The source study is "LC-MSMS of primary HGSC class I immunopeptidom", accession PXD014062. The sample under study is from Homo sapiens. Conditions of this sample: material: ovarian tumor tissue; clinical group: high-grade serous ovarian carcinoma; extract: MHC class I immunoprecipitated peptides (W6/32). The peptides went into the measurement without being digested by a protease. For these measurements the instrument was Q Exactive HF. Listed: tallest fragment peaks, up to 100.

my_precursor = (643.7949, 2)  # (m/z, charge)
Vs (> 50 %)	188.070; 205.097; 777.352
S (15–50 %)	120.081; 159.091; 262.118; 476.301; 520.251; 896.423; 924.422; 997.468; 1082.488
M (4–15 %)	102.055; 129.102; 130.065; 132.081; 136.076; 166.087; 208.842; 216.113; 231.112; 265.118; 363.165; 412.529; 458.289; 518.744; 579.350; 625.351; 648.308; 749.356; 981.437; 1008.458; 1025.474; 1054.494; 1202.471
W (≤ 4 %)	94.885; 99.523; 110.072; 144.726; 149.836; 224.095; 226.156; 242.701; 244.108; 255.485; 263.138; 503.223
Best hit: RTFDAGEFTGW
Estimated probability: 99%
Elemental formula: C59H79N15O18 | Mass error: +1.9 ppm | Cleavages seen: 6 of 10 | From protein: Receptor-interacting serine/threonine-protein kinase 4 (RIPK4, P57078) | Organism: Homo sapiens | Neutral mass: 1285.575 Da
Marked peaks:
imm(E): 102.055
imm(F): 120.081
imm(W): 159.091
y1+: 205.097
y2-H2O+: 244.108
y2+: 262.118
y3+: 363.165
b4-NH3+: 503.223
b4+: 520.251
b6+: 648.308
a7+: 749.356
b7+: 777.352
a8+: 896.423
b8+: 924.422
a9+: 997.468
b9+: 1025.474
a10+: 1054.494
b10+: 1082.488